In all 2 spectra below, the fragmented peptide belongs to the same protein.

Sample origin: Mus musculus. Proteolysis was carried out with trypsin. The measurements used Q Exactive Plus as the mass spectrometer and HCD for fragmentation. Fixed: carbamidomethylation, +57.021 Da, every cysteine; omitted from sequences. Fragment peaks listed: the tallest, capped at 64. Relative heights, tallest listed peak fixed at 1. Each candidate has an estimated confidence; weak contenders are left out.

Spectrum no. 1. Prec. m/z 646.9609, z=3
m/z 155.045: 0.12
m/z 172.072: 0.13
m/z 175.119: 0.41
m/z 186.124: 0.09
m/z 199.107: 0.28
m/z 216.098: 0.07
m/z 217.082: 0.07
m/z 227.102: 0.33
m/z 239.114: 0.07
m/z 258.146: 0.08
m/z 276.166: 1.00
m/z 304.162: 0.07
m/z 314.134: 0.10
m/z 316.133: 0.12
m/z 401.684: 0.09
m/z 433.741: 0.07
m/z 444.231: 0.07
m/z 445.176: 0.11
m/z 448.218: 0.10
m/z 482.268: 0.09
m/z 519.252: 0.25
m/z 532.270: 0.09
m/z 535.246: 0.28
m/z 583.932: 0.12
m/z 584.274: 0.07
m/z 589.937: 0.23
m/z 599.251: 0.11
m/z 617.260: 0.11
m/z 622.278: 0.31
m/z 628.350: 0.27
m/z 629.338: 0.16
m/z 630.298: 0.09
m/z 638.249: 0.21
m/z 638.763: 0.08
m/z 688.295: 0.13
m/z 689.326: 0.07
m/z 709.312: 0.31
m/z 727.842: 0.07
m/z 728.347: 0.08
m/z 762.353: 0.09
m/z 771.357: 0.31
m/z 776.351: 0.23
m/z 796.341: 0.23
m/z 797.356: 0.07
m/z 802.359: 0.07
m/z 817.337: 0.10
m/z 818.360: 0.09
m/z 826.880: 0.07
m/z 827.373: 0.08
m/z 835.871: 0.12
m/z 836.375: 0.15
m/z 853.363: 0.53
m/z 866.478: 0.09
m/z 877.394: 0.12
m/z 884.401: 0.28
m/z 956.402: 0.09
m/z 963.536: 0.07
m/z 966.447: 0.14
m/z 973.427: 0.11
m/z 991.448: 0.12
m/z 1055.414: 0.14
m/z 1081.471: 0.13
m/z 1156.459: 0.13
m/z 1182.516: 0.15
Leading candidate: GNPESSGKTDLGSSSSGDTR, 99%
Interpreted peaks: y2 = 276.166; y9 = 853.363; y1 = 175.119; int(PE) = 227.102; y6 = 622.278; y16++ = 771.357; y7 = 709.312; y18++ = 884.401; int(PE-CO) = 199.107; y5 = 535.246; y8 = 796.341; y18+++ = 589.937; y12 = 1182.516; y17++ 13C = 836.375; y10 = 966.447; y11 = 1081.471; b2 = 172.072; y17++ = 835.871; b2-NH3 = 155.045; b10 = 973.427; y4 = 448.218; int(PES) = 314.134; int(GK) = 186.124; b10-NH3 = 956.402; y16-H2O++ = 762.353; y15++ 13C = 728.347; int(LGS) = 258.146; int(ES) = 217.082; y4-NH3++ = 216.098; y15++ = 727.842

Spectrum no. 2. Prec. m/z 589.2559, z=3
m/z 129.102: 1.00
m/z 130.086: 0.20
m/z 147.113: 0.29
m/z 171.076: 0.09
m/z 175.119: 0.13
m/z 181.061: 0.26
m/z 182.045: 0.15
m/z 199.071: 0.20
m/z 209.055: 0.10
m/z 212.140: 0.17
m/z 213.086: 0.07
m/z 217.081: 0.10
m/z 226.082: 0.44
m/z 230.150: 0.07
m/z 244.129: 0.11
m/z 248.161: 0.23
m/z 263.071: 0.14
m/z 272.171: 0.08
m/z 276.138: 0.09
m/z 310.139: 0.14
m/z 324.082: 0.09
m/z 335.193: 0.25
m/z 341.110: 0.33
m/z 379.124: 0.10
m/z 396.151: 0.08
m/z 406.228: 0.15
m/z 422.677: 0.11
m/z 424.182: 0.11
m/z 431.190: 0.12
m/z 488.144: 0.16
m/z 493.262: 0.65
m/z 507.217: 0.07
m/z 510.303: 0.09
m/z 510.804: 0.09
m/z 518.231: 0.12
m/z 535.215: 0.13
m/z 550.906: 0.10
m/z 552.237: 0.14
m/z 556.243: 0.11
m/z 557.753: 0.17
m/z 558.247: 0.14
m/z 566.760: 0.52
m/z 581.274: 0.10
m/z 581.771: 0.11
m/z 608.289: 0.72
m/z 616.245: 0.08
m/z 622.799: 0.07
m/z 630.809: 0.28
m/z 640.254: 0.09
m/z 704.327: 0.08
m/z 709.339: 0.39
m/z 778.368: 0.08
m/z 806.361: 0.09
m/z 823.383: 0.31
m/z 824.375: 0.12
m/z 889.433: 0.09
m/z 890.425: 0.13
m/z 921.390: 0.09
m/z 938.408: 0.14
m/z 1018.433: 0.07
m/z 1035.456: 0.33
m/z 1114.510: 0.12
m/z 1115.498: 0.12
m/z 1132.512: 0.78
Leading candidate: ENDM[Oxidation]KPPDNTDSASTK, 99%
Interpreted peaks: y1-H2O = 129.102; y11 = 1132.512; y6 = 608.289; y5 = 493.262; y11++ = 566.760; b2-H2O = 226.082; y7 = 709.339; y10 = 1035.456; b3-H2O = 341.110; y8 = 823.383; y1 = 147.113; y12++ = 630.809; y3 = 335.193; y2 = 248.161; int(TD-H2O) = 199.071; y1-NH3 = 130.086; y11-H2O++ = 557.753; b4-H2O = 488.144; y4 = 406.228; y11-NH3++ = 558.247; int(PPD) = 310.139; y9 = 938.408; int(DM[Oxidation]) = 263.071; y11-H2O = 1114.510; y10++ = 518.231; int(PPDN) = 424.182; int(TD) = 217.081; y8-NH3 = 806.361; int(PPDNTD) = 640.254; int(M[Oxidation]K) = 276.138; y13++ = 704.327; b5-H2O = 616.245; int(PD) = 213.086; y10-NH3 = 1018.433; y2-H2O = 230.150

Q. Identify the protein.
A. G protein-regulated inducer of neurite outgrowth 1 (Gprin1, Q3UNH4).

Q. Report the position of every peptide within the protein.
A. ENDMKPPDNTDSASTK (230-245), GNPESSGKTDLGSSSSGDTR (420-439).

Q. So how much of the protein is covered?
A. 36 of 932 residues; coverage 4%.